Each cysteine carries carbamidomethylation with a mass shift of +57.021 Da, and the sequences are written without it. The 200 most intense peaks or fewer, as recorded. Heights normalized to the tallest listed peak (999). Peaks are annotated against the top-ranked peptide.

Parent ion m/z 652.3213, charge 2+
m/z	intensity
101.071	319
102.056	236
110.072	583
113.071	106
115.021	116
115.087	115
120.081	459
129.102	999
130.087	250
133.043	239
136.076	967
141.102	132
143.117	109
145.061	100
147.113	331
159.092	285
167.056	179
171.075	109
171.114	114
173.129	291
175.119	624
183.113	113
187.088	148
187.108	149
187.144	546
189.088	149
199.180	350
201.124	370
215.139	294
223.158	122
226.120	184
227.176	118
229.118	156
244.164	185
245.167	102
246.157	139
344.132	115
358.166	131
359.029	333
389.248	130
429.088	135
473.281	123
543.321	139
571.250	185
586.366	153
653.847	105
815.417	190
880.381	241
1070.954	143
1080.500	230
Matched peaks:
175.119	y1 +R
246.157	y2 +A
473.281	y4 +QV
586.366	y5 +L
229.118	b2 +LD
358.166	b3 +E
201.124	a2
101.071	Q immonium
102.056	E immonium
Peptide call: LDEMNDLQVAR
Match confidence: 0.90
Chemical formula: C53H90N16O20S | Calculated mass: 1302.6238 Da | Mass error: +3.3 ppm | Bond coverage: 6 of 10 | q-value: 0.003 | Protein: Uncharacterized protein (RRG08_036290, A0AAE0ZU12) | Position in protein: 167-177 | Species: Elysia crispata | Precursor neutral mass: 1302.628 Da

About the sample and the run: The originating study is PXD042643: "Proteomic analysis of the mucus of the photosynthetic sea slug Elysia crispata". Material from Elysia crispata was analysed. Digestion: trypsin. Fragmentation: HCD; instrument: Q Exactive.